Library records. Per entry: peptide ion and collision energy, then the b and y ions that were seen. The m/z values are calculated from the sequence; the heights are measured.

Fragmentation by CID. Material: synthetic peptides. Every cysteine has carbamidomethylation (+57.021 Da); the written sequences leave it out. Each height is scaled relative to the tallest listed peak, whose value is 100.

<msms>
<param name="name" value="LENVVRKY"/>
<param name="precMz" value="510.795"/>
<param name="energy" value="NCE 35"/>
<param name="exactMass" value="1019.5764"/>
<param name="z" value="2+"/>
<msms>
<Peak mz="182.081" intensity="5.0" annotation="y1"/>
<Peak mz="243.134" intensity="38.0" annotation="b2"/>
<Peak mz="310.176" intensity="10.0" annotation="y2"/>
<Peak mz="332.711" intensity="3.0" annotation="y5^2+"/>
<Peak mz="356.211" intensity="1.0" annotation="b6^2+"/>
<Peak mz="357.177" intensity="27.0" annotation="b3"/>
<Peak mz="389.732" intensity="100.0" annotation="y6^2+"/>
<Peak mz="420.259" intensity="11.0" annotation="b7^2+"/>
<Peak mz="454.253" intensity="40.0" annotation="y7^2+"/>
<Peak mz="456.245" intensity="15.0" annotation="b4"/>
<Peak mz="466.277" intensity="31.0" annotation="y3"/>
<Peak mz="555.314" intensity="3.0" annotation="b5"/>
<Peak mz="565.346" intensity="89.0" annotation="y4"/>
<Peak mz="664.414" intensity="29.0" annotation="y5"/>
<Peak mz="711.415" intensity="20.0" annotation="b6"/>
<Peak mz="778.457" intensity="96.0" annotation="y6"/>
<Peak mz="839.510" intensity="10.0" annotation="b7"/>
<Peak mz="907.500" intensity="8.0" annotation="y7"/>
</msms>
</msms>

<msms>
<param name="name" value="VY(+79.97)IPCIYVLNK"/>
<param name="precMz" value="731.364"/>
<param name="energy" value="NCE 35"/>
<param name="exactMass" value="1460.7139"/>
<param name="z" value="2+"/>
<msms>
<Peak mz="261.156" intensity="2.0" annotation="y2"/>
<Peak mz="343.105" intensity="40.0" annotation="b2"/>
<Peak mz="374.240" intensity="4.0" annotation="y3"/>
<Peak mz="456.189" intensity="44.0" annotation="b3"/>
<Peak mz="473.308" intensity="4.0" annotation="y4"/>
<Peak mz="503.773" intensity="2.0" annotation="y8^2+"/>
<Peak mz="560.315" intensity="4.0" annotation="y9^2+"/>
<Peak mz="636.372" intensity="10.0" annotation="y5"/>
<Peak mz="713.273" intensity="4.0" annotation="b5"/>
<Peak mz="749.456" intensity="3.0" annotation="y6"/>
<Peak mz="826.357" intensity="7.0" annotation="b6"/>
<Peak mz="909.486" intensity="4.0" annotation="y7"/>
<Peak mz="989.420" intensity="4.0" annotation="b7"/>
<Peak mz="1006.539" intensity="100.0" annotation="y8"/>
<Peak mz="1088.489" intensity="6.0" annotation="b8"/>
<Peak mz="1119.623" intensity="24.0" annotation="y9"/>
<Peak mz="1201.573" intensity="3.0" annotation="b9"/>
<Peak mz="1315.616" intensity="1.0" annotation="b10"/>
</msms>
</msms>

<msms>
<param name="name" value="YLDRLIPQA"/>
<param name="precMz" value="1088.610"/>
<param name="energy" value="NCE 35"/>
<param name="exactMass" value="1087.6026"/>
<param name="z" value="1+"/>
<msms>
<Peak mz="315.166" intensity="3.0" annotation="y3"/>
<Peak mz="392.182" intensity="2.0" annotation="b3"/>
<Peak mz="428.250" intensity="1.0" annotation="y4"/>
<Peak mz="548.283" intensity="24.0" annotation="b4"/>
<Peak mz="661.367" intensity="17.0" annotation="b5"/>
<Peak mz="697.436" intensity="100.0" annotation="y6"/>
<Peak mz="774.451" intensity="36.0" annotation="b6"/>
<Peak mz="812.462" intensity="5.0" annotation="y7"/>
<Peak mz="871.504" intensity="2.0" annotation="b7"/>
<Peak mz="925.547" intensity="1.0" annotation="y8"/>
<Peak mz="999.562" intensity="22.0" annotation="b8"/>
</msms>
</msms>

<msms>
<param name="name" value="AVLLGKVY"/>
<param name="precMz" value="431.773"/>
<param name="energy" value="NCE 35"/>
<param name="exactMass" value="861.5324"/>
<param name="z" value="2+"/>
<msms>
<Peak mz="171.113" intensity="35.0" annotation="b2"/>
<Peak mz="182.081" intensity="25.0" annotation="y1"/>
<Peak mz="281.150" intensity="4.0" annotation="y2"/>
<Peak mz="284.197" intensity="39.0" annotation="b3"/>
<Peak mz="346.721" intensity="54.0" annotation="y6^2+"/>
<Peak mz="396.255" intensity="1.0" annotation="y7^2+"/>
<Peak mz="397.281" intensity="58.0" annotation="b4"/>
<Peak mz="409.245" intensity="8.0" annotation="y3"/>
<Peak mz="454.302" intensity="4.0" annotation="b5"/>
<Peak mz="466.266" intensity="100.0" annotation="y4"/>
<Peak mz="579.350" intensity="51.0" annotation="y5"/>
<Peak mz="582.397" intensity="5.0" annotation="b6"/>
<Peak mz="681.466" intensity="39.0" annotation="b7"/>
<Peak mz="692.434" intensity="100.0" annotation="y6"/>
</msms>
</msms>

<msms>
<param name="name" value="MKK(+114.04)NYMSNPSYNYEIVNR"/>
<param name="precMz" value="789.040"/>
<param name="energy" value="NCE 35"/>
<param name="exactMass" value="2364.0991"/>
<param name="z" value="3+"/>
<msms>
<Peak mz="260.143" intensity="3.0" annotation="b2"/>
<Peak mz="289.162" intensity="6.0" annotation="y2"/>
<Peak mz="308.665" intensity="2.0" annotation="b4^2+"/>
<Peak mz="315.682" intensity="3.0" annotation="y5^2+"/>
<Peak mz="388.230" intensity="16.0" annotation="y3"/>
<Peak mz="390.197" intensity="2.0" annotation="b5^2+"/>
<Peak mz="397.214" intensity="1.0" annotation="y6^2+"/>
<Peak mz="454.235" intensity="4.0" annotation="y7^2+"/>
<Peak mz="455.717" intensity="3.0" annotation="b6^2+"/>
<Peak mz="499.233" intensity="7.0" annotation="b7^2+"/>
<Peak mz="501.314" intensity="25.0" annotation="y4"/>
<Peak mz="502.281" intensity="13.0" annotation="b3"/>
<Peak mz="535.767" intensity="3.0" annotation="y8^2+"/>
<Peak mz="556.255" intensity="20.0" annotation="b8^2+"/>
<Peak mz="579.283" intensity="1.0" annotation="y9^2+"/>
<Peak mz="604.781" intensity="11.0" annotation="b9^2+"/>
<Peak mz="616.324" intensity="6.0" annotation="b4"/>
<Peak mz="627.809" intensity="100.0" annotation="y10^2+"/>
<Peak mz="630.357" intensity="57.0" annotation="y5"/>
<Peak mz="648.297" intensity="16.0" annotation="b10^2+"/>
<Peak mz="684.831" intensity="17.0" annotation="y11^2+"/>
<Peak mz="728.347" intensity="5.0" annotation="y12^2+"/>
<Peak mz="729.829" intensity="31.0" annotation="b11^2+"/>
<Peak mz="779.387" intensity="18.0" annotation="b5"/>
<Peak mz="793.420" intensity="7.0" annotation="y6"/>
<Peak mz="868.382" intensity="32.0" annotation="b13^2+"/>
<Peak mz="875.399" intensity="5.0" annotation="y14^2+"/>
<Peak mz="907.463" intensity="40.0" annotation="y7"/>
<Peak mz="910.427" intensity="16.0" annotation="b6"/>
<Peak mz="932.420" intensity="2.0" annotation="y15^2+"/>
<Peak mz="932.903" intensity="18.0" annotation="b14^2+"/>
<Peak mz="989.445" intensity="22.0" annotation="b15^2+"/>
<Peak mz="997.459" intensity="11.0" annotation="b7"/>
<Peak mz="1038.979" intensity="21.0" annotation="b16^2+"/>
<Peak mz="1053.489" intensity="8.0" annotation="y16^2+"/>
<Peak mz="1070.526" intensity="24.0" annotation="y8"/>
<Peak mz="1096.001" intensity="6.0" annotation="b17^2+"/>
<Peak mz="1111.502" intensity="32.0" annotation="b8"/>
<Peak mz="1117.537" intensity="3.0" annotation="y17^2+"/>
<Peak mz="1157.559" intensity="11.0" annotation="y9"/>
<Peak mz="1254.611" intensity="26.0" annotation="y10"/>
<Peak mz="1295.587" intensity="1.0" annotation="b10"/>
<Peak mz="1368.654" intensity="3.0" annotation="y11"/>
<Peak mz="1458.650" intensity="1.0" annotation="b11"/>
<Peak mz="1572.693" intensity="1.0" annotation="b12"/>
</msms>
</msms>

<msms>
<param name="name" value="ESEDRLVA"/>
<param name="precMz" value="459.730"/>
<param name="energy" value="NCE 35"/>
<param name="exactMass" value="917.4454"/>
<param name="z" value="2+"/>
<msms>
<Peak mz="189.123" intensity="8.0" annotation="y2"/>
<Peak mz="217.082" intensity="10.0" annotation="b2"/>
<Peak mz="346.124" intensity="2.0" annotation="b3"/>
<Peak mz="351.693" intensity="2.0" annotation="y6^2+"/>
<Peak mz="365.672" intensity="4.0" annotation="b6^2+"/>
<Peak mz="415.206" intensity="100.0" annotation="b7^2+"/>
<Peak mz="573.336" intensity="4.0" annotation="y5"/>
<Peak mz="617.253" intensity="2.0" annotation="b5"/>
<Peak mz="702.378" intensity="21.0" annotation="y6"/>
<Peak mz="730.337" intensity="16.0" annotation="b6"/>
<Peak mz="829.405" intensity="7.0" annotation="b7"/>
</msms>
</msms>

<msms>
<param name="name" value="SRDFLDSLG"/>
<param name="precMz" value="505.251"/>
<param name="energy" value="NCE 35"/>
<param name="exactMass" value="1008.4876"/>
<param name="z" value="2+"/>
<msms>
<Peak mz="189.123" intensity="2.0" annotation="y2"/>
<Peak mz="276.155" intensity="2.0" annotation="y3"/>
<Peak mz="391.182" intensity="3.0" annotation="y4"/>
<Peak mz="411.193" intensity="4.0" annotation="b7^2+"/>
<Peak mz="467.735" intensity="100.0" annotation="b8^2+"/>
<Peak mz="619.320" intensity="6.0" annotation="b5"/>
<Peak mz="734.347" intensity="7.0" annotation="b6"/>
<Peak mz="821.379" intensity="12.0" annotation="b7"/>
</msms>
</msms>

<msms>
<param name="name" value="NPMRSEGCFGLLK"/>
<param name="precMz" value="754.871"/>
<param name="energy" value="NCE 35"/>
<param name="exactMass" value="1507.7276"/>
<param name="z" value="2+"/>
<msms>
<Peak mz="260.197" intensity="16.0" annotation="y2"/>
<Peak mz="343.143" intensity="4.0" annotation="b3"/>
<Peak mz="369.204" intensity="2.0" annotation="y6^2+"/>
<Peak mz="373.281" intensity="8.0" annotation="y3"/>
<Peak mz="386.674" intensity="3.0" annotation="b7^2+"/>
<Peak mz="397.715" intensity="2.0" annotation="y7^2+"/>
<Peak mz="430.302" intensity="11.0" annotation="y4"/>
<Peak mz="462.236" intensity="2.0" annotation="y8^2+"/>
<Peak mz="466.689" intensity="3.0" annotation="b8^2+"/>
<Peak mz="499.245" intensity="14.0" annotation="b4"/>
<Peak mz="505.752" intensity="4.0" annotation="y9^2+"/>
<Peak mz="540.224" intensity="5.0" annotation="b9^2+"/>
<Peak mz="568.734" intensity="32.0" annotation="b10^2+"/>
<Peak mz="577.371" intensity="15.0" annotation="y5"/>
<Peak mz="583.803" intensity="8.0" annotation="y10^2+"/>
<Peak mz="586.277" intensity="9.0" annotation="b5"/>
<Peak mz="625.276" intensity="42.0" annotation="b11^2+"/>
<Peak mz="649.323" intensity="17.0" annotation="y11^2+"/>
<Peak mz="681.818" intensity="22.0" annotation="b12^2+"/>
<Peak mz="697.850" intensity="28.0" annotation="y12^2+"/>
<Peak mz="715.319" intensity="42.0" annotation="b6"/>
<Peak mz="737.401" intensity="69.0" annotation="y6"/>
<Peak mz="772.341" intensity="9.0" annotation="b7"/>
<Peak mz="794.423" intensity="32.0" annotation="y7"/>
<Peak mz="923.466" intensity="6.0" annotation="y8"/>
<Peak mz="932.371" intensity="12.0" annotation="b8"/>
<Peak mz="1010.498" intensity="22.0" annotation="y9"/>
<Peak mz="1079.440" intensity="17.0" annotation="b9"/>
<Peak mz="1136.461" intensity="35.0" annotation="b10"/>
<Peak mz="1166.599" intensity="6.0" annotation="y10"/>
<Peak mz="1249.545" intensity="100.0" annotation="b11"/>
<Peak mz="1297.639" intensity="3.0" annotation="y11"/>
<Peak mz="1362.629" intensity="84.0" annotation="b12"/>
</msms>
</msms>

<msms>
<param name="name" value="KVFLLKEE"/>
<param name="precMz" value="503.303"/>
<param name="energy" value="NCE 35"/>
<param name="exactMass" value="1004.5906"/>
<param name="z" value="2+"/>
<msms>
<Peak mz="148.060" intensity="2.0" annotation="y1"/>
<Peak mz="228.171" intensity="15.0" annotation="b2"/>
<Peak mz="244.665" intensity="2.0" annotation="b4^2+"/>
<Peak mz="259.645" intensity="3.0" annotation="y4^2+"/>
<Peak mz="277.103" intensity="5.0" annotation="y2"/>
<Peak mz="301.207" intensity="12.0" annotation="b5^2+"/>
<Peak mz="316.187" intensity="3.0" annotation="y5^2+"/>
<Peak mz="365.255" intensity="3.0" annotation="b6^2+"/>
<Peak mz="375.239" intensity="9.0" annotation="b3"/>
<Peak mz="389.721" intensity="7.0" annotation="y6^2+"/>
<Peak mz="405.198" intensity="27.0" annotation="y3"/>
<Peak mz="429.776" intensity="25.0" annotation="b7^2+"/>
<Peak mz="439.255" intensity="3.0" annotation="y7^2+"/>
<Peak mz="488.323" intensity="21.0" annotation="b4"/>
<Peak mz="518.282" intensity="24.0" annotation="y4"/>
<Peak mz="601.407" intensity="29.0" annotation="b5"/>
<Peak mz="631.366" intensity="29.0" annotation="y5"/>
<Peak mz="729.502" intensity="24.0" annotation="b6"/>
<Peak mz="778.435" intensity="100.0" annotation="y6"/>
<Peak mz="858.545" intensity="7.0" annotation="b7"/>
<Peak mz="877.503" intensity="56.0" annotation="y7"/>
</msms>
</msms>

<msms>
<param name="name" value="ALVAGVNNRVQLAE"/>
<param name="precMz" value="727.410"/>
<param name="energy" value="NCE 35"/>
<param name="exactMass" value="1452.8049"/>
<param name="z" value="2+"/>
<msms>
<Peak mz="219.098" intensity="2.0" annotation="y2"/>
<Peak mz="284.197" intensity="3.0" annotation="b3"/>
<Peak mz="332.182" intensity="8.0" annotation="y3"/>
<Peak mz="355.234" intensity="4.0" annotation="b4"/>
<Peak mz="412.255" intensity="4.0" annotation="b5"/>
<Peak mz="460.240" intensity="10.0" annotation="y4"/>
<Peak mz="497.793" intensity="3.0" annotation="b10^2+"/>
<Peak mz="511.324" intensity="8.0" annotation="b6"/>
<Peak mz="559.309" intensity="8.0" annotation="y5"/>
<Peak mz="561.823" intensity="20.0" annotation="b11^2+"/>
<Peak mz="585.815" intensity="9.0" annotation="y11^2+"/>
<Peak mz="618.365" intensity="55.0" annotation="b12^2+"/>
<Peak mz="625.367" intensity="4.0" annotation="b7"/>
<Peak mz="635.349" intensity="8.0" annotation="y12^2+"/>
<Peak mz="653.883" intensity="100.0" annotation="b13^2+"/>
<Peak mz="691.891" intensity="3.0" annotation="y13^2+"/>
<Peak mz="715.410" intensity="3.0" annotation="y6"/>
<Peak mz="829.453" intensity="5.0" annotation="y7"/>
<Peak mz="895.511" intensity="10.0" annotation="b9"/>
<Peak mz="943.496" intensity="15.0" annotation="y8"/>
<Peak mz="994.579" intensity="27.0" annotation="b10"/>
<Peak mz="1042.564" intensity="3.0" annotation="y9"/>
<Peak mz="1099.585" intensity="10.0" annotation="y10"/>
<Peak mz="1122.638" intensity="29.0" annotation="b11"/>
<Peak mz="1170.623" intensity="6.0" annotation="y11"/>
<Peak mz="1235.722" intensity="7.0" annotation="b12"/>
</msms>
</msms>

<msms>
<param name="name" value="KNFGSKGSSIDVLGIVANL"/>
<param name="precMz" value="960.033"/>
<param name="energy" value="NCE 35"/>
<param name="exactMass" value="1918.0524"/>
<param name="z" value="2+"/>
<msms>
<Peak mz="317.182" intensity="2.0" annotation="y3"/>
<Peak mz="416.250" intensity="8.0" annotation="y4"/>
<Peak mz="447.235" intensity="1.0" annotation="b4"/>
<Peak mz="529.334" intensity="2.0" annotation="y5"/>
<Peak mz="534.267" intensity="5.0" annotation="b5"/>
<Peak mz="561.283" intensity="1.0" annotation="b11^2+"/>
<Peak mz="586.356" intensity="5.0" annotation="y6"/>
<Peak mz="610.817" intensity="3.0" annotation="b12^2+"/>
<Peak mz="662.362" intensity="12.0" annotation="b6"/>
<Peak mz="667.359" intensity="11.0" annotation="b13^2+"/>
<Peak mz="693.404" intensity="2.0" annotation="y14^2+"/>
<Peak mz="695.870" intensity="19.0" annotation="b14^2+"/>
<Peak mz="699.440" intensity="13.0" annotation="y7"/>
<Peak mz="719.383" intensity="4.0" annotation="b7"/>
<Peak mz="736.920" intensity="6.0" annotation="y15^2+"/>
<Peak mz="752.412" intensity="61.0" annotation="b15^2+"/>
<Peak mz="765.430" intensity="7.0" annotation="y16^2+"/>
<Peak mz="798.508" intensity="13.0" annotation="y8"/>
<Peak mz="801.946" intensity="78.0" annotation="b16^2+"/>
<Peak mz="806.416" intensity="10.0" annotation="b8"/>
<Peak mz="837.465" intensity="64.0" annotation="b17^2+"/>
<Peak mz="838.965" intensity="9.0" annotation="y17^2+"/>
<Peak mz="893.448" intensity="14.0" annotation="b9"/>
<Peak mz="894.486" intensity="100.0" annotation="b18^2+"/>
<Peak mz="895.986" intensity="18.0" annotation="y18^2+"/>
<Peak mz="913.535" intensity="4.0" annotation="y9"/>
<Peak mz="1006.532" intensity="20.0" annotation="b10"/>
<Peak mz="1026.619" intensity="1.0" annotation="y10"/>
<Peak mz="1113.651" intensity="1.0" annotation="y11"/>
<Peak mz="1121.559" intensity="37.0" annotation="b11"/>
<Peak mz="1220.627" intensity="36.0" annotation="b12"/>
<Peak mz="1257.705" intensity="5.0" annotation="y13"/>
<Peak mz="1333.711" intensity="51.0" annotation="b13"/>
<Peak mz="1385.800" intensity="3.0" annotation="y14"/>
<Peak mz="1390.733" intensity="10.0" annotation="b14"/>
<Peak mz="1472.832" intensity="2.0" annotation="y15"/>
<Peak mz="1503.817" intensity="40.0" annotation="b15"/>
<Peak mz="1529.853" intensity="2.0" annotation="y16"/>
<Peak mz="1602.885" intensity="5.0" annotation="b16"/>
<Peak mz="1673.922" intensity="3.0" annotation="b17"/>
<Peak mz="1676.922" intensity="4.0" annotation="y17"/>
<Peak mz="1790.965" intensity="1.0" annotation="y18"/>
</msms>
</msms>